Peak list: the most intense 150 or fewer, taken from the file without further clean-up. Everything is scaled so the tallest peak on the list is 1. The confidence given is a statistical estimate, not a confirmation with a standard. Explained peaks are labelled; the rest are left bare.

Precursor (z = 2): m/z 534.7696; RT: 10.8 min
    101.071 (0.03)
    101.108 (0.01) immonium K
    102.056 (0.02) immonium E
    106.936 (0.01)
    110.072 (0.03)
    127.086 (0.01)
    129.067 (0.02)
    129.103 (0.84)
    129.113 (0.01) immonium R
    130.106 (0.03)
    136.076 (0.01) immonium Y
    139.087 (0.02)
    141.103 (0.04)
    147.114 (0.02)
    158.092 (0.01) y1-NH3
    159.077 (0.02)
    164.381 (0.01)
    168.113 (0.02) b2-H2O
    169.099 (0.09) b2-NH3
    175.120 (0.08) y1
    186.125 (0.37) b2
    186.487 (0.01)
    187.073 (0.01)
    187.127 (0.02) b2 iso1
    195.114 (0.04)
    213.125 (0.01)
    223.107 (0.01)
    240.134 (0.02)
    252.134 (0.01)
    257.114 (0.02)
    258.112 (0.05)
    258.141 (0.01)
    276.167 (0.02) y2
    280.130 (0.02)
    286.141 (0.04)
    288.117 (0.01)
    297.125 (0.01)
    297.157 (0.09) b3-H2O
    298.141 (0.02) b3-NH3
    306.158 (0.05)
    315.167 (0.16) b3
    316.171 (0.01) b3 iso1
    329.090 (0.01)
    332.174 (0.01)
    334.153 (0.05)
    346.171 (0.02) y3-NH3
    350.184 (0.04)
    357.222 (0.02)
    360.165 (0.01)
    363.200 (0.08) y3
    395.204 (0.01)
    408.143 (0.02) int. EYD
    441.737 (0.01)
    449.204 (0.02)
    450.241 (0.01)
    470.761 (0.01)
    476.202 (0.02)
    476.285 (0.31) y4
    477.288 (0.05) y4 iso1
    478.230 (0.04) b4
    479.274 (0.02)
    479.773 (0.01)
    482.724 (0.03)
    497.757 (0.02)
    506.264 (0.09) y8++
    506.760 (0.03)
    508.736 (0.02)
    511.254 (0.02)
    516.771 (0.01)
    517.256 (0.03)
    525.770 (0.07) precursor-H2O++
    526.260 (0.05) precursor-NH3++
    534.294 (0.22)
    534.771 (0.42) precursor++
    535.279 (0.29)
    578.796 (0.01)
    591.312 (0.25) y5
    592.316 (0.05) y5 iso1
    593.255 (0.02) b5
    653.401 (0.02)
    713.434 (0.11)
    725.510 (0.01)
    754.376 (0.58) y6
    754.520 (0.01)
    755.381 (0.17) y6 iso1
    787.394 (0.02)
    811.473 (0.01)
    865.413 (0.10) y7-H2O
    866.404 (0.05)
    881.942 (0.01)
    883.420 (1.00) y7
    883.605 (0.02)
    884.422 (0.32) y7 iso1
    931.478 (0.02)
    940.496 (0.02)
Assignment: GKEYDLSTR
Est. probability: 90%
Mods: none
Molecular formula: C45H73N13O17
Calculated monoisotopic mass: 1067.5247 Da
Backbone bonds with an ion: 8 of 8
Residues whose order the peaks leave open: none

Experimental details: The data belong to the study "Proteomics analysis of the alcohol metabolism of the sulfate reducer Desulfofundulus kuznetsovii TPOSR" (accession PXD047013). The sample comes from Desulfofundulus sp. TPOSR. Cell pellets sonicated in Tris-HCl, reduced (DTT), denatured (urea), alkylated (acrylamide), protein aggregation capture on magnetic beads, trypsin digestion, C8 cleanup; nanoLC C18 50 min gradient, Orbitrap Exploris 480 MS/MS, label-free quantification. Experimental condition: strain: TPOSR (DSM 110707); genome: GCF_011393055.1; material: cells; time: mid-exponential phase. Protease used: trypsin. Fragmentation was carried out by HCD, with Orbitrap Exploris 480 as the instrument.